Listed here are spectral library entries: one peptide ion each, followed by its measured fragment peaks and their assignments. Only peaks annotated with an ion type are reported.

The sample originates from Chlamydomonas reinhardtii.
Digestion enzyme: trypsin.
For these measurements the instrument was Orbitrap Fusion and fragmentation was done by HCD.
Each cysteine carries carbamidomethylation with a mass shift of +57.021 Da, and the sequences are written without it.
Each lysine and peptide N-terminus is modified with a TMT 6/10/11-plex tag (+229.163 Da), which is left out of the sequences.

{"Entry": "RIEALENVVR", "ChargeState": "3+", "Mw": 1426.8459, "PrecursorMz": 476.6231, "ms2": [[102.055,4,"Imm-E"],[112.087,4,"Imm-R-NH3"],[158.093,7,"y1-NH3"],[175.119,58,"y1"],[193.640,8,"b1^2"],[230.170,6,"intact tag"],[257.161,7,"y2-NH3"],[274.188,8,"y2"],[314.703,24,"b3^2"],[350.221,7,"b4^2"],[373.257,8,"y3"],[406.765,10,"b5^2"],[470.275,6,"y4-NH3"],[470.622,8,"precursor-H2O^3"],[470.950,9,"precursor-NH3^3"],[471.285,39,"b6^2"],[482.330,14,"b2-NH3"],[487.299,36,"y4"],[519.791,5,"b7-NH3^2"],[528.307,100,"b7^2"],[577.842,38,"b8^2"],[598.333,6,"y5-H2O"],[611.373,30,"b3-NH3"],[616.343,44,"y5"],[627.381,12,"b9^2"],[682.411,37,"b4-NH3"],[699.432,4,"b4"],[729.427,20,"y6"],[795.496,11,"b5-NH3"],[800.465,22,"y7"],[929.508,7,"y8"],[941.566,7,"b6"],[1042.593,5,"y9"],[1055.608,21,"b7"],[1154.679,4,"b8"]]}
Est. probability: 0.99

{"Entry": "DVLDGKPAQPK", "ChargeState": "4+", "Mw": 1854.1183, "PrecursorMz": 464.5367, "ms2": [[101.071,2,"Imm-Q"],[141.102,7,"int(PA-CO)"],[169.097,8,"int(PA)"],[230.170,23,"intact tag"],[237.168,11,"y2^2"],[297.156,11,"int(PAQ)"],[345.196,5,"b1"],[376.276,24,"y1"],[376.730,2,"y5-NH3^2"],[387.292,1,"int(GK-CO)"],[415.287,5,"int(GK)"],[416.270,4,"a2"],[444.266,20,"b2"],[473.329,82,"y2"],[534.827,11,"b6-H2O^2"],[539.340,2,"b3-H2O"],[543.832,100,"b6^2"],[557.350,8,"b3"],[583.379,3,"y3-H2O"],[584.363,10,"y3-NH3"],[601.388,2,"y3"],[627.878,16,"b8^2"],[641.384,2,"y8-NH3^2"],[655.401,2,"y4-NH3"],[672.376,9,"b4"],[691.909,6,"b9^2"],[729.404,3,"b5"],[752.453,2,"y5-NH3"]]}
Est. probability: 0.99

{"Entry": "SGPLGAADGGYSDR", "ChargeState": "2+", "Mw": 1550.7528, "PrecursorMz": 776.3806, "ms2": [[136.075,8,"Imm-Y"],[158.092,4,"y1-NH3"],[175.120,44,"y1"],[230.171,36,"intact tag"],[273.121,5,"y2-NH3"],[289.207,7,"a1"],[317.203,20,"b1"],[346.229,4,"a2"],[360.151,6,"y3-NH3"],[374.226,16,"b2"],[556.369,10,"a4"],[584.361,14,"b4"],[641.388,11,"b5"],[654.285,100,"y6"],[684.423,5,"a6"],[712.422,15,"b6"],[767.381,36,"precursor-H2O^2"],[769.321,7,"y7"],[783.468,10,"b7"],[840.349,8,"y8"],[898.486,77,"b8"],[911.383,7,"y9"],[955.502,5,"b9"],[968.403,22,"y10"],[1012.532,14,"b10"],[1081.482,4,"y11"],[1175.566,8,"b11"],[1178.545,19,"y12"],[1235.573,26,"y13"],[1377.643,27,"b13"]]}
Est. probability: 0.90